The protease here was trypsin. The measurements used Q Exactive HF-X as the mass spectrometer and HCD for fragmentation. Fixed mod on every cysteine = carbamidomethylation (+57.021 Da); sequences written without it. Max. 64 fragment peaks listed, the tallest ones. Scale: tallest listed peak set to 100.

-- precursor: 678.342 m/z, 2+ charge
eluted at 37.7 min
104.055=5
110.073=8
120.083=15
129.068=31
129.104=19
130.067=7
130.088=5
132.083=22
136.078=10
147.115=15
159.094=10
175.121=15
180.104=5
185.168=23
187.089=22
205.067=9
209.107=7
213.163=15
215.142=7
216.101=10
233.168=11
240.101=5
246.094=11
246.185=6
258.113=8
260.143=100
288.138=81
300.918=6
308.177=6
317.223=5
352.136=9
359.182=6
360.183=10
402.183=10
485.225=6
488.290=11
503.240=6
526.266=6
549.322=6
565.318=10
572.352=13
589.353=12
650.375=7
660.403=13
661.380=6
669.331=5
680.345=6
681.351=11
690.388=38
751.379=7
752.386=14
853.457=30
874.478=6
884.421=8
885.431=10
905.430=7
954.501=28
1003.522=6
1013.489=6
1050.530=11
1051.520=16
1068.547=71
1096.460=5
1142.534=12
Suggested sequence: TWNTYTTGNAVK
Confidence in the match: 0.99
Calculated mass: 1354.6517 Da
Matched intensity: 53%
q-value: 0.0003
Precursor neutral mass: 1354.669 Da
Order not shown by the fragments: T1-W2, G8-N9
Peak assignments: 129.104 -> y1-H2O | 130.088 -> y1-NH3 | 136.078 -> imm Y | 147.115 -> y1 | 159.094 -> imm W | 216.101 -> int(NT) | 246.185 -> y2 | 260.143 -> a2 | 288.138 -> b2 | 317.223 -> y3 | 402.183 -> b3 | 485.225 -> b4-H2O | 488.290 -> y5 | 526.266 -> y10-NH3 2+ | 669.331 -> prec-H2O 2+ | 690.388 -> y7 | 853.457 -> y8 | 954.501 -> y9 | 1050.530 -> y10-H2O | 1051.520 -> y10-NH3 | 1068.547 -> y10